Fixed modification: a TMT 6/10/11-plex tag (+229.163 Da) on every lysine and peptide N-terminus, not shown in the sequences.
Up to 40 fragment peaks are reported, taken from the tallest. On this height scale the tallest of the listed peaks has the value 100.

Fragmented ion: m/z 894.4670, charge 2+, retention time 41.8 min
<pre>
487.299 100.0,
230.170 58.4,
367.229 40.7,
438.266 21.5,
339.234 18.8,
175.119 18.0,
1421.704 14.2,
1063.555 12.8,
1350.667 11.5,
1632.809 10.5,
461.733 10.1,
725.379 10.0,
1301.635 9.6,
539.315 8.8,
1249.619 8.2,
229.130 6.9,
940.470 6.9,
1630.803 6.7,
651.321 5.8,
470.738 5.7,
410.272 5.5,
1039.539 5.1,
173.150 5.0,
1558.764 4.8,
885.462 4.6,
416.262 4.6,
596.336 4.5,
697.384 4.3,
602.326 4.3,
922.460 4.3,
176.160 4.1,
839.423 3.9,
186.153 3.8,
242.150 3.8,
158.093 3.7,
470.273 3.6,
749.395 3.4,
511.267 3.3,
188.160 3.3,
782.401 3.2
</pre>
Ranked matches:
1. HATGEGGTVFDAGLAR (99%)
Theoretical neutral mass: 1786.9165 Da
Precursor mass error: +1.6 ppm
Bond coverage: 13 of 15
Protein match: NADH dehydrogenase [ubiquinone] 1 beta subcomplex subunit 4 (ND-B15, Q6IDF5)
Residues: 35-50
Residues whose order the peaks leave open: G13-A15
Peaks accounted for:
* 158.093 = y1-NH3
* 175.119 = y1
* 229.130 = y2-NH3
* 230.170 = whole tag
* 242.150 = int AGL
* 339.234 = a1
* 367.229 = b1
* 410.272 = a2
* 416.262 = y4
* 438.266 = b2
* 461.733 = b8-H2O²⁺
* 470.273 = y5-NH3
* 470.738 = b8²⁺
* 487.299 = y5
* 511.267 = b9-H2O²⁺
* 539.315 = b3
* 596.336 = b4
* 602.326 = y6
* 651.321 = b11²⁺
* 697.384 = a5
* 725.379 = b5
* 749.395 = y7
* 782.401 = b6
* 839.423 = b7
* 885.462 = prec-H2O²⁺
* 922.460 = b8-H2O
* 940.470 = b8
* 1039.539 = b9
* 1063.555 = y11
* 1249.619 = y13
* 1301.635 = b11
* 1350.667 = y14
* 1421.704 = y15

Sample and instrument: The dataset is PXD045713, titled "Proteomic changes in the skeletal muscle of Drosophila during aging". The sample material stems from Drosophila melanogaster. Cleavage enzyme: trypsin. Recorded with HCD fragmentation (instrument: Orbitrap Fusion).